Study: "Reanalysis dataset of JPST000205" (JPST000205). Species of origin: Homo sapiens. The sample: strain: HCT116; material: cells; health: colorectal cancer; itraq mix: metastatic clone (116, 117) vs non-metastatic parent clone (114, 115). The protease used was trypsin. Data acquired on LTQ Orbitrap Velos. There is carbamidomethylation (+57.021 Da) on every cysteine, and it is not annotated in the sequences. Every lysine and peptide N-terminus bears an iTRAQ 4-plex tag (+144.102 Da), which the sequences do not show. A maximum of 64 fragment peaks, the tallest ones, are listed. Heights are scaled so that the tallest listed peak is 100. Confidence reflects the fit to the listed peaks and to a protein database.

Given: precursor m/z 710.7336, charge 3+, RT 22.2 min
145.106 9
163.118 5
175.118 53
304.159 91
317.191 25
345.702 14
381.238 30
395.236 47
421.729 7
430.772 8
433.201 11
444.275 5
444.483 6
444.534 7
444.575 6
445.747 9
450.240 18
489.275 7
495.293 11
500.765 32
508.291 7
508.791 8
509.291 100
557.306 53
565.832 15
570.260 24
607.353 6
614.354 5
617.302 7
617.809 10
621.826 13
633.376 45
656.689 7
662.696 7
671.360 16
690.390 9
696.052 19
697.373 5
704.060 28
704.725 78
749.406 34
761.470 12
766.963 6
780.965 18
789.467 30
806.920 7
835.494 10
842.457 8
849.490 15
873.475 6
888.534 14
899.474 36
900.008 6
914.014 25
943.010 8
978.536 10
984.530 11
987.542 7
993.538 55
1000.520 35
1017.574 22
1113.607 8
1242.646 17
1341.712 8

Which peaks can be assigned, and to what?
y1 +R 175.118
y2 +E 304.159
y3 +E 433.201
y4 +H 570.260
y5 +K 842.457
y5++ 421.729
y6 +G 899.474
y6++ 450.240
y7 +T 1000.520
y7++ 500.765
y8 +I 1113.607
y8++ 557.306
y9 +E 1242.646
y9++ 621.826
y10 +V 1341.712
y10++ 671.360
y12++ +GV 749.406
y13++ +D 806.920
y14++ +K 943.010
b3 +TKD 633.376
b3++ 317.191
b4 +G 690.390
b4++ 345.702
b5 +V 789.467
b5++ 395.236
b6 +V 888.534
b7 +E 1017.574
b7++ 509.291
b8++ +I 565.832
b11++ +TGK 780.965
b12++ +H 849.490
b13++ +E 914.014
b14++ +E 978.536
b9-H2O++ 607.353
a5 761.470
parent-H2O+++ 704.725
tag ion 145.106

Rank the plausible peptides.
TKDGVVEITGKHEER
Certainty: confident